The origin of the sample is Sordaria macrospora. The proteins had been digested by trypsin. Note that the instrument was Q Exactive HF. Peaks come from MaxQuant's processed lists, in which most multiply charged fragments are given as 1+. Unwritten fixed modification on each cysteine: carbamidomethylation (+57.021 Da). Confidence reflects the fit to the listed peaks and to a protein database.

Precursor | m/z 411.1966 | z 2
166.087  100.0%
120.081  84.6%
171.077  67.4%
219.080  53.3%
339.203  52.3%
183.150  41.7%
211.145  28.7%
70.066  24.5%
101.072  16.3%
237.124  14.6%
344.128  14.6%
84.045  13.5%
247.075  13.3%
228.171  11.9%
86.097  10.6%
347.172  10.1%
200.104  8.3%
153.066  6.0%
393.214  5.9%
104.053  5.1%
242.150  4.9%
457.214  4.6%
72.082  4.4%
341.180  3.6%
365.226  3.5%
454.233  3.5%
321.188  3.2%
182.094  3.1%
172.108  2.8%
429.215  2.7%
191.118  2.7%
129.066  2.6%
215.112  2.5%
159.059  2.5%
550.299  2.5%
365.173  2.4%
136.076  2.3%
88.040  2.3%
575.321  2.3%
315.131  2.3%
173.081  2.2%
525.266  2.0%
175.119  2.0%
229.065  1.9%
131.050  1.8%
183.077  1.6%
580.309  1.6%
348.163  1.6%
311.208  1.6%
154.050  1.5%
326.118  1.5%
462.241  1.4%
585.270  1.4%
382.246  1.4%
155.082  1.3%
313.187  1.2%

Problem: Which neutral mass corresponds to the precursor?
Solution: Evaluating 2 × (m/z − 1.00728) gives 820.379 Da.

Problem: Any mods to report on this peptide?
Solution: No modifications to list.

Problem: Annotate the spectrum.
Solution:
166.087 y1
237.124 y2
575.321 y5
247.075 b2
344.128 b3
457.214 b4
585.270 b5
347.172 y3-H2O
229.065 b2-H2O
326.118 b3-H2O
88.040 a1
219.080 a2
429.215 a4
172.108 internal QA-CO
183.150 internal PI-CO
200.104 internal QA
211.145 internal PI
242.150 internal IQ
313.187 internal IQA
339.203 internal PIQ
70.066 imm. P
84.045 imm. Q-NH3
86.097 imm. L/I
101.072 imm. Q
104.053 imm. M
120.081 imm. F

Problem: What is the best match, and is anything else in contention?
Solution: DMPIQAF (95%)

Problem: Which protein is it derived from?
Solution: Beta-casein (CSN2, P02666, Bos taurus), residues 199 to 205.

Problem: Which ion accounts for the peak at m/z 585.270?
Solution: m/z 585.270 corresponds to b5, i.e. the first 5 residues (DMPIQ), charge 1+.